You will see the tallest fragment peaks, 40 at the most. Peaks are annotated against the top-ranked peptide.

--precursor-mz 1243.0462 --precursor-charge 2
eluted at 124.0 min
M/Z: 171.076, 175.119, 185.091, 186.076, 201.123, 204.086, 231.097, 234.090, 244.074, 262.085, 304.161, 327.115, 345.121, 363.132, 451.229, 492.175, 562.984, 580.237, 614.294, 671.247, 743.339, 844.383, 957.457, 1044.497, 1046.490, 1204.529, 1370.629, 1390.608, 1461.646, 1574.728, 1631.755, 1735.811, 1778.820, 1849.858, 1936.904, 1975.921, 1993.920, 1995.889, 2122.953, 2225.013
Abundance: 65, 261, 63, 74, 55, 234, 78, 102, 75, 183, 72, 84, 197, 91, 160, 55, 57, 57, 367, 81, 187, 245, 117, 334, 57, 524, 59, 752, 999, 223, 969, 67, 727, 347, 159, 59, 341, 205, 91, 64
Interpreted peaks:
mz,ion
175.119,y_1+
201.123,int. SL
231.097,int. TE
234.090,a_2+
244.074,b_2-H2O+
262.085,b_2+
304.161,y_2+
345.121,b_3-H2O+
363.132,b_3+
451.229,y_3+
492.175,b_4+
614.294,y_4+
743.339,y_5+
844.383,y_6+
1044.497,y_8+
1204.529,y_9+
1390.608,y_10+
1461.646,y_11+
1574.728,y_12+
1631.755,y_13+
1778.820,y_14+
1849.858,y_15+
1936.904,y_16+
1993.920,y_17+
2122.953,y_18+
Suggested sequence: C[Carbamidomethyl]TTEGSAFGLAWC[Carbamidomethyl]SLTEYFER (99%)
Formula: C109H157N27O36S2 | Precursor error: +2.1 ppm | Backbone bonds with an ion: 18 of 20 | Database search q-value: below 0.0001 | Precursor neutral mass: 2484.078 Da | Order taken from the database: C1-T2, S14-L15

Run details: Sample source (organism): Ovis aries. Experimental condition: strain: hair sheep. Proteins were proteolysed with trypsin. The instrument was Q Exactive Plus.